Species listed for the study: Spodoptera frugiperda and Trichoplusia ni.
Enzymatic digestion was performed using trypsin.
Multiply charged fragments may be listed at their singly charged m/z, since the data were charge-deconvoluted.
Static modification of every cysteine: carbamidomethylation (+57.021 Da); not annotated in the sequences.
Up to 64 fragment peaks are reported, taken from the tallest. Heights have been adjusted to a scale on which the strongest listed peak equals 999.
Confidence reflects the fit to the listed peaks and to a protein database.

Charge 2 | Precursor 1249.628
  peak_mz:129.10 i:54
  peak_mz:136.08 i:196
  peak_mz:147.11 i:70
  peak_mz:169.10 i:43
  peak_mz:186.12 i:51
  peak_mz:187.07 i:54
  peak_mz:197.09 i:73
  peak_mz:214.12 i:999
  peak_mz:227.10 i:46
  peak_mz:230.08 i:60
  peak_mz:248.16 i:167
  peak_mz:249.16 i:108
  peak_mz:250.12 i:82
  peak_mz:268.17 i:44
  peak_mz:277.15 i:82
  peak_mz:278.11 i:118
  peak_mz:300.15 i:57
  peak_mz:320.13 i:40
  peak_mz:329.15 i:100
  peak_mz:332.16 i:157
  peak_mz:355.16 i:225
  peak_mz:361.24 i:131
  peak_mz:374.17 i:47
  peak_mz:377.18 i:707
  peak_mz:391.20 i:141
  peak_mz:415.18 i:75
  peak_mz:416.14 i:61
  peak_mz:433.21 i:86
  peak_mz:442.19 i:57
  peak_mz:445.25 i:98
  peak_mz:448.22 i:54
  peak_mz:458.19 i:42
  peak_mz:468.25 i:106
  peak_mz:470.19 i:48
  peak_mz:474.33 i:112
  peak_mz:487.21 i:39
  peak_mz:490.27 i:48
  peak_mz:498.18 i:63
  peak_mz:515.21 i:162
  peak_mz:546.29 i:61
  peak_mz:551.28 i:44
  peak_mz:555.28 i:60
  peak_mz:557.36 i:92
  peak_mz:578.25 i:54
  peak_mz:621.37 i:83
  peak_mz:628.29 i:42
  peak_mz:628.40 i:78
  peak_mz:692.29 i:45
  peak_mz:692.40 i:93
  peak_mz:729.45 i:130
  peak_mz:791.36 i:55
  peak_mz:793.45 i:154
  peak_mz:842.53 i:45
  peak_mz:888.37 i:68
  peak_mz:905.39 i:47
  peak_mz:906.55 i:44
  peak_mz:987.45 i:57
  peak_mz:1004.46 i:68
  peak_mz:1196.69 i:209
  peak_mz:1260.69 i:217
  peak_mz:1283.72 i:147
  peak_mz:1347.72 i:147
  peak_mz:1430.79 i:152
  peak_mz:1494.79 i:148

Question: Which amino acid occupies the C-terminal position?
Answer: Lysine, written K.

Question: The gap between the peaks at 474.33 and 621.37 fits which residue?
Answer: Between the peaks lies a gap of 147.04, matching methionine (M) with oxidation, for which the residue mass is 147.04.

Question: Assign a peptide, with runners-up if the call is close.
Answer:
1) VNYLGEDNVFSPEQITAM[Oxidation]LLTK (prob. 99%)

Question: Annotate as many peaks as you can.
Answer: 147.11: y1, 248.16: y2, 361.24: y3, 474.33: y4, 621.37: y5, 692.40: y6, 793.45: y7, 1260.69: y11, 1347.72: y12, 1494.79: y13, 214.12: b2, 377.18: b3, 490.27: b4, 791.36: b7, 905.39: b8, 1004.46: b9, 129.10: y1-H2O, 557.36: y5-CH4SO, 628.40: y6-CH4SO, 729.45: y7-CH4SO, 842.53: y8-CH4SO, 1196.69: y11-CH4SO, 1283.72: y12-CH4SO, 1430.79: y13-CH4SO, 197.09: b2-NH3, 888.37: b8-NH3, 186.12: a2, 187.07: internal GE, 227.10: internal PE, 230.08: internal DN, 249.16: internal YL-CO, 250.12: internal NY-CO, 277.15: internal YL, 278.11: internal NY, 300.15: internal LGE, 320.13: internal TAM[Oxidation], 329.15: internal DNV, 332.16: internal FSP, 355.16: internal PEQ, 391.20: internal NYL, 415.18: internal LGED, 416.14: internal GEDN, 433.21: internal ITAM[Oxidation], 442.19: internal SPEQ, 445.25: internal AM[Oxidation]LL, 448.22: internal NYLG, 458.19: internal EDNV, 468.25: internal PEQI, 136.08: imm. Y